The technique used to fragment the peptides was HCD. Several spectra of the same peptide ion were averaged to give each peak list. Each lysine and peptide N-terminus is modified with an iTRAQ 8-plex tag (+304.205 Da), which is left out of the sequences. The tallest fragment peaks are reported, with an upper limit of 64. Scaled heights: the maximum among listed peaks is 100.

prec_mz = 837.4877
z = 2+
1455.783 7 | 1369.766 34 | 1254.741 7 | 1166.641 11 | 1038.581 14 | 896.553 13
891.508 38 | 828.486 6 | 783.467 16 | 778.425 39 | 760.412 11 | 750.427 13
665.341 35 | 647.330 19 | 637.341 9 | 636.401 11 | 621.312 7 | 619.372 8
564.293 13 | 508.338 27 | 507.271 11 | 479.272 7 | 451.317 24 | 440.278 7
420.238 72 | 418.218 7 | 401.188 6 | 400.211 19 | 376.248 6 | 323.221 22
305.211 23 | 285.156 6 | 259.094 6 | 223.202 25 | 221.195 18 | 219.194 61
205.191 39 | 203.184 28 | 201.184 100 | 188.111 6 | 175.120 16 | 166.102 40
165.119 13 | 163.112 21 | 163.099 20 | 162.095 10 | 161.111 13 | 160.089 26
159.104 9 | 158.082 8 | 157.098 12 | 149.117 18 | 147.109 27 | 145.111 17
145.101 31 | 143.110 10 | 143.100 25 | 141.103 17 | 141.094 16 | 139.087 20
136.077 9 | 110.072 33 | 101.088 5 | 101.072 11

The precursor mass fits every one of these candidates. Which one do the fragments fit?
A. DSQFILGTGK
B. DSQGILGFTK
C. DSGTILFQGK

DSGTILFQGK, option C. Matched b and y ions stand at 6 for A, 4 for B and 14 for C.

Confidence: confident
Fragment annotation: {"101.072": "imm Q", "305.211": "tag ion", "420.238": "b1", "451.317": "y1", "479.272": "a2", "507.271": "b2", "508.338": "y2", "564.293": "b3", "619.372": "y3-NH3", "636.401": "y3", "637.341": "a4", "647.330": "b4-H2O", "665.341": "b4", "750.427": "a5", "760.412": "b5-H2O", "778.425": "b5", "783.467": "y4", "828.486": "precursor-H2O 2+", "891.508": "b6", "896.553": "y5", "1038.581": "b7", "1166.641": "b8", "1254.741": "y9"}